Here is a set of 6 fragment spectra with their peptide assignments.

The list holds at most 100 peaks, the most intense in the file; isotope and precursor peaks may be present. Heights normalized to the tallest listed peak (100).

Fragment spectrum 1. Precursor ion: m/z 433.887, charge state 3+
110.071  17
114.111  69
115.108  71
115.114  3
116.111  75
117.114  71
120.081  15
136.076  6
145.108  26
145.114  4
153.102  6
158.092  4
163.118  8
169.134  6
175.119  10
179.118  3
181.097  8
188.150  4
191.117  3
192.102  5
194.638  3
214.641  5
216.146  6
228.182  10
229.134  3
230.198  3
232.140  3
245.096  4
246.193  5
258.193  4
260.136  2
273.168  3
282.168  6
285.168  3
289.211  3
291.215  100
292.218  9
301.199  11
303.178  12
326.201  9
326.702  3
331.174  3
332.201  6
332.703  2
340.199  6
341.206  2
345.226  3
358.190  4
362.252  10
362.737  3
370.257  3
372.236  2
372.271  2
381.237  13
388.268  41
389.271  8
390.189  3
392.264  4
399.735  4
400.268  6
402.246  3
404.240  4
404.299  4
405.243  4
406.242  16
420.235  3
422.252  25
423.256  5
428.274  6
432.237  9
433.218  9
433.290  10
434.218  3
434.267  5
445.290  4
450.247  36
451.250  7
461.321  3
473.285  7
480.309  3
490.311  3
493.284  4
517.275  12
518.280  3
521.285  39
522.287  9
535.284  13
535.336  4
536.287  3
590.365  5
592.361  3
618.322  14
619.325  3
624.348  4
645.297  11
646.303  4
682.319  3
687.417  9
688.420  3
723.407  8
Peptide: (itraq4)-ASFAPM(ox)EDK(itraq4)
Assignment confidence: 99%
Peak identities: y1 (291.215), reporter ion (116.111), reporter ion (117.114), reporter ion (115.108), reporter ion (114.111), b4 (521.285), b3 (450.247), cleaved tag (145.108), a3 (422.252), y2 (406.242), imm(F) (120.081), y4-CH4SO (618.322), y3 (535.284), b2 (303.178), y3-H2O (517.275), y1 13C (292.218), b4 13C (522.287), b3-H2O (432.237), b3 13C (451.250), b1 (216.146), a3 13C (423.256), a1 (188.150), y5-CH4SO²⁺ (358.190), internal PM(ox) (245.096), reporter ion (115.114), y4 (682.319), y4-CH4SO 13C (619.325), b2-H2O (285.168), y3-H2O 13C (518.280), y5²⁺ (390.189), y3 13C (536.287)

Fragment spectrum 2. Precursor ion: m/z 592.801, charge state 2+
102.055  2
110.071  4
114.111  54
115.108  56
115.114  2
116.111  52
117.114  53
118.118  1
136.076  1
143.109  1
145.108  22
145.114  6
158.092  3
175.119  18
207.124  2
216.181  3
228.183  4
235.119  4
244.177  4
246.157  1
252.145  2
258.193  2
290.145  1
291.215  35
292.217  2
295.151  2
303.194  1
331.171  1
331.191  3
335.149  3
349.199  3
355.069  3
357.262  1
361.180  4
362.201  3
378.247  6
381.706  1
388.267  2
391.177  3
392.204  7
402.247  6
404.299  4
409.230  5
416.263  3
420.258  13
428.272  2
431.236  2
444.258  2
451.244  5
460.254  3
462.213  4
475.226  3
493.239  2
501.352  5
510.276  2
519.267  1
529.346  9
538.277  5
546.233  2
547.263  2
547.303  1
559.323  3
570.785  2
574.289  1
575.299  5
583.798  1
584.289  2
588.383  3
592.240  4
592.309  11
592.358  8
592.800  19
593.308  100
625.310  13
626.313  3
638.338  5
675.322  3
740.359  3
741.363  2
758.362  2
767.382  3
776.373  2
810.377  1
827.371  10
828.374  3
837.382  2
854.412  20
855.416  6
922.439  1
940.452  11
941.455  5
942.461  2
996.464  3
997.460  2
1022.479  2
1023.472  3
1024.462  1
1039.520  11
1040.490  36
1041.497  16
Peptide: (itraq4)-WSEQTPHR
Assignment confidence: 99%
Peak identities: reporter ion (115.108), reporter ion (114.111), reporter ion (117.114), reporter ion (116.111), cleaved tag (145.108), y7 (854.412), parent²⁺ (592.800), y1 (175.119), y3-NH3 (392.204), y7 13C (855.416), y5 (638.338), y3 (409.230), imm(H) (110.071), b1 (331.191), b4 (675.322), y6 (767.382), y1-NH3 (158.092), reporter ion (115.114), b5 (776.373), b5-H2O (758.362), y4 (510.276), parent-NH3²⁺ (584.289), b3 (547.263), imm(E) (102.055), y7-NH3 (837.382), y2-NH3 (295.151), parent-H2O²⁺ (583.798), reporter ion 13C (118.118), a1 (303.194), a3 (519.267)

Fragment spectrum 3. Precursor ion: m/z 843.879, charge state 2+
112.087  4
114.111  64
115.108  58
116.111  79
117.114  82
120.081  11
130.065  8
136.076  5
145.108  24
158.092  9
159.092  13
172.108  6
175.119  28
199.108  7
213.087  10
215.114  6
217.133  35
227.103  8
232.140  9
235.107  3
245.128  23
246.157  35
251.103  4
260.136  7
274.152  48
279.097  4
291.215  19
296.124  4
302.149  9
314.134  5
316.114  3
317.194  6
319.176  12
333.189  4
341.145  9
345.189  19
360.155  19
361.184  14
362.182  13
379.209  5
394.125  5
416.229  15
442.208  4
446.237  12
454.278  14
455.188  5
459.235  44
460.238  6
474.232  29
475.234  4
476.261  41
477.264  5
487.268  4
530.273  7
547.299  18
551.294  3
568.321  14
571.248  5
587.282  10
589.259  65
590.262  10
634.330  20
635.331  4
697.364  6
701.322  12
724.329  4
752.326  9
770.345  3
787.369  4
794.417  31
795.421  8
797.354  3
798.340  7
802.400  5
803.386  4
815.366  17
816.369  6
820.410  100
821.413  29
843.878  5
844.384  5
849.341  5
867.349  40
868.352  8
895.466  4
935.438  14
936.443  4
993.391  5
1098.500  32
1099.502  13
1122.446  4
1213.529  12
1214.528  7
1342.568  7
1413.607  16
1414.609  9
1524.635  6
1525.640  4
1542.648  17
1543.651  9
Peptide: (itraq4)-EAEDYDWSAPFGR
Assignment confidence: 99%
Peak identities: y7 (820.410), reporter ion (117.114), reporter ion (116.111), b4 (589.259), reporter ion (114.111), reporter ion (115.108), b1 (274.152), y4-NH3 (459.235), y4 (476.261), b6 (867.349), internal PF-CO (217.133), a1 (246.157), y9 (1098.500), y7 13C (821.413), b3 (474.232), y1 (175.119), cleaved tag (145.108), internal PF (245.128), y6 (634.330), b2 (345.189), y5 (547.299), y12 (1413.607), y8 (935.438), imm(W) (159.092), y3-NH3 (362.182), y9 13C (1099.502), y10 (1213.529), a3 (446.237), imm(F) (120.081), b4 13C (590.262), internal PFG (302.149), b5 (752.326), y1-NH3 (158.092), y2 (232.140), y12 13C (1414.609), b6 13C (868.352), y5-NH3 (530.273), y11 (1342.568), y10 13C (1214.528), a2 (317.194), y2-NH3 (215.114), y4-NH3 13C (460.238), y4 13C (477.264), parent²⁺ 13C (844.384), imm(Y) (136.076), y7-H2O (802.400), parent²⁺ (843.878), b4-H2O (571.248), b6-H2O (849.341), internal DYD (394.125), y3 (379.209), b8-H2O (1122.446), internal DY (279.097), a5 (724.329), y6 13C (635.331), internal WSAP (442.208), y7-NH3 (803.386), b3 13C (475.234), internal DY-CO (251.103), imm(R-NH3) (112.087), y8 13C (936.443), internal AED (316.114)

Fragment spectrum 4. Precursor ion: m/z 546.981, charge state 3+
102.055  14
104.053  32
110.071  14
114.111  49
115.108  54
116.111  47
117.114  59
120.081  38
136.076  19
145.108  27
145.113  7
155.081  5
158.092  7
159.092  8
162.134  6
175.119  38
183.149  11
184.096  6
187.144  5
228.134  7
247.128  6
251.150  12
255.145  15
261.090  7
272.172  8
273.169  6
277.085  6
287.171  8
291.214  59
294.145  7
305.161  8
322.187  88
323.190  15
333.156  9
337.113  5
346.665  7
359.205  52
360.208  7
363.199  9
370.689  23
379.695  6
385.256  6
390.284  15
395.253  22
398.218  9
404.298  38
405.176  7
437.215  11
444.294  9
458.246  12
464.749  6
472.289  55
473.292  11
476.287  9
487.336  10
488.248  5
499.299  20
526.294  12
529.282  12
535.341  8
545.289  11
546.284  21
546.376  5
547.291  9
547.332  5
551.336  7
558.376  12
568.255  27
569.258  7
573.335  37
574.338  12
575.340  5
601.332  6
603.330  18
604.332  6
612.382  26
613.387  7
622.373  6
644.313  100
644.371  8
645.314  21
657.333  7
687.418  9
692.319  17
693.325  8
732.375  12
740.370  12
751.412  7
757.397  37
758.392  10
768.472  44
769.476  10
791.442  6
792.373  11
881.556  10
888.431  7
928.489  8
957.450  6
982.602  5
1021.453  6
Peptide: (itraq4)-IHMMTLGVLNLPR
Assignment confidence: 99%
Peak identities: reporter ion (117.114), reporter ion (115.108), reporter ion (114.111), reporter ion (116.111), y7 (768.472), y1 (175.119), imm(M) (104.053), cleaved tag (145.108), y5 (612.382), b5-H2O²⁺ (370.689), b2 (395.253), y4 (499.299), y2-NH3 (255.145), imm(H) (110.071), b5-H2O (740.370), b3 (526.294), y8 (881.556), y7 13C (769.476), b7 (928.489), y2 (272.172), y1-NH3 (158.092), y5 13C (613.387), b4 (657.333), b7²⁺ (464.749), y3 (385.256), b5²⁺ (379.695), y9 (982.602)

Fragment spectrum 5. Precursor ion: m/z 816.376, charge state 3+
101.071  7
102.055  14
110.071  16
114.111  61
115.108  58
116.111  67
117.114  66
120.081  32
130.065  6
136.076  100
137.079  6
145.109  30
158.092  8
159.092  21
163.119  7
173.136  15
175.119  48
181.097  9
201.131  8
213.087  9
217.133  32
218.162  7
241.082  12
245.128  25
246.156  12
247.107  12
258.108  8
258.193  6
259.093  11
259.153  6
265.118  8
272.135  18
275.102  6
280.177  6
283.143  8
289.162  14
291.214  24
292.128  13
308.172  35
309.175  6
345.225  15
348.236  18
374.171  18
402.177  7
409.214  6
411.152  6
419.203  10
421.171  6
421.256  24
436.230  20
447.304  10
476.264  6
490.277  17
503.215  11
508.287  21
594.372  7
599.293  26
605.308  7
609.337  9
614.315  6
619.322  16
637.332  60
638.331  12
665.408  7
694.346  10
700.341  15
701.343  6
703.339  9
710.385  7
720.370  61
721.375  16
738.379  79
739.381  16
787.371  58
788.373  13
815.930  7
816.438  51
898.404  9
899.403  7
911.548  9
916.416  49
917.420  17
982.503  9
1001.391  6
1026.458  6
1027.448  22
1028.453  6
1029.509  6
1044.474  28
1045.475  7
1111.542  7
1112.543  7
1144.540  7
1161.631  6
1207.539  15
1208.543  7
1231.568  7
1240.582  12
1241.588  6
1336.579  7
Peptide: (itraq4)-YLSETPFEEYQESTYFNR
Assignment confidence: 99%
Peak identities: imm(Y) (136.076), b5 (738.379), reporter ion (116.111), reporter ion (117.114), reporter ion (114.111), b5-H2O (720.370), b4 (637.332), reporter ion (115.108), y6 (787.371), y7 (916.416), y1 (175.119), b1 (308.172), imm(F) (120.081), internal PF-CO (217.133), cleaved tag (145.109), y8 (1044.474), y4 (599.293), internal PF (245.128), b2 (421.256), y8-NH3 (1027.448), b3 (508.287), y3 (436.230), y2-NH3 (272.135), internal PFE (374.171), b3-H2O (490.277), y7 13C (917.420), b5 13C (739.381), b4-H2O (619.322), b5-H2O 13C (721.375), y9 (1207.539), y5 (700.341), y2 (289.162), imm(E) (102.055), y6 13C (788.373), internal YQ (292.128), internal EE-H2O (241.082), internal TY-H2O (247.107), b9 (1240.582), b4 13C (638.331), internal PFEE (503.215), internal EE (259.093), y3-NH3 (419.203), a4 (609.337), y7-H2O (898.404), b7 (982.503), y1-NH3 (158.092), internal TY (265.118), internal QE (258.108), y9 13C (1208.543), y8 13C (1045.475), y10 (1336.579), b8 (1111.542), imm(Q) (101.071), y7-H2O 13C (899.403), a5 (710.385), b8 13C (1112.543), a1 (280.177), y8-NH3 13C (1028.453), b9 13C (1241.588), y5 13C (701.343), imm(Y) 13C (137.079), b1 13C (309.175), internal EYQ (421.171), y8-H2O (1026.458)

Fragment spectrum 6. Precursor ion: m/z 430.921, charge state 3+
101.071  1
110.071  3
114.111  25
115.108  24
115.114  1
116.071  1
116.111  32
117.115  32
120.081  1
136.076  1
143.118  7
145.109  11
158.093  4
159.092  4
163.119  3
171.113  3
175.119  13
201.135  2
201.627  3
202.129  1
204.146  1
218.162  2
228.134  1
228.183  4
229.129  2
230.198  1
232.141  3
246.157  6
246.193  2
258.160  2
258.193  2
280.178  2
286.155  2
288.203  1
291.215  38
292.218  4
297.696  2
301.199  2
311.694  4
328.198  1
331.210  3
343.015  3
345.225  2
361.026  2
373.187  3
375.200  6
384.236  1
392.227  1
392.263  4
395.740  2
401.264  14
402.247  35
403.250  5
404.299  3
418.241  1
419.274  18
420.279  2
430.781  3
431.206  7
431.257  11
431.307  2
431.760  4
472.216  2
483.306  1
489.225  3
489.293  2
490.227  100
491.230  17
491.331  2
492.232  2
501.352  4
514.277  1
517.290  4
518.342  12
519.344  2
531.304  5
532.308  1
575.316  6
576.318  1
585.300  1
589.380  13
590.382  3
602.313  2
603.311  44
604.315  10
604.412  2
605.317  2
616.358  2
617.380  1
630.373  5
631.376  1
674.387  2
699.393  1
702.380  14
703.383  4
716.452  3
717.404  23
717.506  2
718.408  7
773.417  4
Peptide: (itraq4)-TEDIVAVQK(itraq4)
Assignment confidence: 99%
Peak identities: b3 (490.227), b4 (603.311), y1 (291.215), y2-NH3 (402.247), reporter ion (116.111), reporter ion (117.115), reporter ion (114.111), reporter ion (115.108), y2 (419.274), b3 13C (491.230), b5 (702.380), y2-H2O (401.264), y4 (589.380), y3 (518.342), cleaved tag (145.109), b4 13C (604.315), internal VA-CO (143.118), a4 (575.316), b2 (375.200), b1 (246.157), y2-NH3 13C (403.250), y1 13C (292.218), b6 (773.417), b5 13C (703.383), y4 13C (590.382), y2-NH3²⁺ (201.627), internal VA (171.113), a1 (218.162), b3 13C2 (492.232), y2 13C (420.279), b3-H2O (472.216), y3 13C (519.344), b4 13C2 (605.317), a5 (674.387), reporter ion (115.114), imm(Q) (101.071), b4-H2O (585.300), y2-NH3²⁺ 13C (202.129), internal VQ (228.134), a4 13C (576.318)

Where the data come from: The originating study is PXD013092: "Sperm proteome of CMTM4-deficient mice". Organism(s): Mus musculus. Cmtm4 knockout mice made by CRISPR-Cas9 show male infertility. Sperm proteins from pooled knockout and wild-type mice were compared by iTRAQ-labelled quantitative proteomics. The enzyme used for digestion was trypsin. The data come from Q Exactive.